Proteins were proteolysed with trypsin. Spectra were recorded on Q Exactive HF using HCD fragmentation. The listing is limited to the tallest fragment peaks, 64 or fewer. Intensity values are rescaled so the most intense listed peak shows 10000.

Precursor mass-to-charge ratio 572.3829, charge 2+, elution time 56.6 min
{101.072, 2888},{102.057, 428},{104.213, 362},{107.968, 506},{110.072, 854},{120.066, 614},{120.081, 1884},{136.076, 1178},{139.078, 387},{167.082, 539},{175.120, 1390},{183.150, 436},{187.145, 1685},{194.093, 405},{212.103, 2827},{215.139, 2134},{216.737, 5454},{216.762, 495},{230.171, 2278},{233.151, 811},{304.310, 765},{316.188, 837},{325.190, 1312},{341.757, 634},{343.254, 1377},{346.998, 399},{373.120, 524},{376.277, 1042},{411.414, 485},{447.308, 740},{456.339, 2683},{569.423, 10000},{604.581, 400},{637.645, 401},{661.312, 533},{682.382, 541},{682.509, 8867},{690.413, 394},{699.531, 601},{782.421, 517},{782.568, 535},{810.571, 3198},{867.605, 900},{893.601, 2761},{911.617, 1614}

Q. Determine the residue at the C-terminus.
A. Threonine (T)

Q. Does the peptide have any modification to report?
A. Yes, the peptide bears a TMT 6/10/11-plex tag on the N-terminus.

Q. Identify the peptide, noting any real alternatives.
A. (tmt)-ILLLQTLT
Match confidence: 0.99
Other contenders: none found

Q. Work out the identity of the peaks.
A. imm. Q = 101.07 | y1-H2O = 102.06 | y1 = 120.07 | y2-H2O = 215.14 | whole tag = 230.17 | y2 = 233.15 | y3-H2O = 316.19 | b1 = 343.25 | b2 = 456.34 | b3 = 569.42 | b4 = 682.51 | a5 = 782.57 | b5 = 810.57 | b6-H2O = 893.60 | b6 = 911.62

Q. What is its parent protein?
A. Integrator complex subunit 10 (Ints10, A0ABK0M081), residues 808 to 815.

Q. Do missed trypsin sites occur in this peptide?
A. The peptide contains none.

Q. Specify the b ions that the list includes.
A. b1, b2, b3, b4, b5 and b6.